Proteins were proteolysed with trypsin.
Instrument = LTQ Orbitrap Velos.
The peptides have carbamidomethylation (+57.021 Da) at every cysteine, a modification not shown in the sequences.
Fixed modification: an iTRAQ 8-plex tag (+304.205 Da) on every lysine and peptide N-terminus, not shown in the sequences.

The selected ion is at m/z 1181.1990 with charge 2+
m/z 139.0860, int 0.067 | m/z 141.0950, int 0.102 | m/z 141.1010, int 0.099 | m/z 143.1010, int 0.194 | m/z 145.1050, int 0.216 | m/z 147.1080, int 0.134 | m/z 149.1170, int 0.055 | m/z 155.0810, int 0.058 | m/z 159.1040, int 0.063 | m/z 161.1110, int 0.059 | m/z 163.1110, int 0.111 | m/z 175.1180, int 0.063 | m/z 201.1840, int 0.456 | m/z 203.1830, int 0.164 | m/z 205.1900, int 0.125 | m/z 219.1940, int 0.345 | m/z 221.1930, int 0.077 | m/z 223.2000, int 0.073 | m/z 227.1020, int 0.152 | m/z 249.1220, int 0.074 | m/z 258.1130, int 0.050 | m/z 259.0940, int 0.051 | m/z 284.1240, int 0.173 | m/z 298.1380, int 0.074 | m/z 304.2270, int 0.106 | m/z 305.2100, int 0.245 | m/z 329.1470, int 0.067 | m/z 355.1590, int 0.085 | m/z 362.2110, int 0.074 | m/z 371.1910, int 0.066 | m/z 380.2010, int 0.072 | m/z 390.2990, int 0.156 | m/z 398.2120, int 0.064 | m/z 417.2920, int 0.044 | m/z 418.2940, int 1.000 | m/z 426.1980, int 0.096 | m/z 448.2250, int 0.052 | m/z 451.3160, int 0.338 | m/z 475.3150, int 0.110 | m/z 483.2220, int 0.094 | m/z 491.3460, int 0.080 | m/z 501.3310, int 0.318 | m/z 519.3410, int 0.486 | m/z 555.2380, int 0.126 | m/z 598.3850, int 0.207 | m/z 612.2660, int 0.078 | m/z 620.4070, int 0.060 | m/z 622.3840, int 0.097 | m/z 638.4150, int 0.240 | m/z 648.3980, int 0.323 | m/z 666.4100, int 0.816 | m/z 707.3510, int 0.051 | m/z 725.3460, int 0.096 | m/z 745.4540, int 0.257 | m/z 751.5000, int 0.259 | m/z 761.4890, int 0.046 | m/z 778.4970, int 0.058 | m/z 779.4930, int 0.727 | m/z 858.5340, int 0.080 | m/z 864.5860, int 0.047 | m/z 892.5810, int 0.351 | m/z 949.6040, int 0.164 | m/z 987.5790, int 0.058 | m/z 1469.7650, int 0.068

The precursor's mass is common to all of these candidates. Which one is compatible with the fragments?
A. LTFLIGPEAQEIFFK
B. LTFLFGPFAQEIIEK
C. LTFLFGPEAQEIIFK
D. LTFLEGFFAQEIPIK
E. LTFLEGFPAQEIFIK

Best fit: A
Matched b and y fragment ions: 11 for A, 5 for B, 6 for C, 5 for D and 5 for E.

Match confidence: high, 90%
Peak labels: int. GP at 155.0810, int. PE at 227.1020, int. TF at 249.1220, int. GPE at 284.1240, int. PEA at 298.1380, whole tag at 305.2100, int. EAQ at 329.1470, int. GPEA at 355.1590, int. QEI at 371.1910, a1 at 390.2990, b1 at 418.2940, int. PEAQ at 426.1980, y1 at 451.3160, a2 at 491.3460, b2-H2O at 501.3310, b2 at 519.3410, int. PEAQE at 555.2380, y2 at 598.3850, a3 at 638.4150, b3-H2O at 648.3980, b3 at 666.4100, y3 at 745.4540, a4 at 751.5000, b4-H2O at 761.4890, b4 at 779.4930, y4 at 858.5340, a5 at 864.5860, b5 at 892.5810, b6 at 949.6040, y5 at 987.5790